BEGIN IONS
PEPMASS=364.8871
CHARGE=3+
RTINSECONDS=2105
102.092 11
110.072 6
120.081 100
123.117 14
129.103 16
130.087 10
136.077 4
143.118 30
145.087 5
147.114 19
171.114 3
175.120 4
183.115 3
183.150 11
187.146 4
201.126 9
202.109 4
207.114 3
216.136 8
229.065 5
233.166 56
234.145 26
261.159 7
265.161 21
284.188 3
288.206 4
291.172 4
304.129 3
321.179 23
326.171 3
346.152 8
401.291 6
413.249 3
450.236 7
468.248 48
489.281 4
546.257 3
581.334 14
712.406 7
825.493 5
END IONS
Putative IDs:
1. GIPIDVHTLK: 0.90
PTMs: none; Molecular formula: C50H85N13O14; Calculated mass: 1091.6339 Da; Bonds covered: 4 of 9; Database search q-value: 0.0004; From protein: ATPase expression protein 2, mitochondrial (AEP2, P22136); Protein's organism: Saccharomyces cerevisiae
Fragment annotation:
* 110.072 = imm(H)
* 129.103 = y1-H2O
* 130.087 = y1-NH3
* 143.118 = a2
* 147.114 = y1
* 171.114 = b2
* 413.249 = y7 2+
* 712.406 = y6
* 825.493 = y7

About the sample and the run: Organism(s): Saccharomyces cerevisiae. Sample details: material: mitochondria; genotype: fmp40 deletion; method: Orbitrap Exploris 480, DDA positive mode. The enzyme used for digestion was trypsin. Dissociation method: HCD.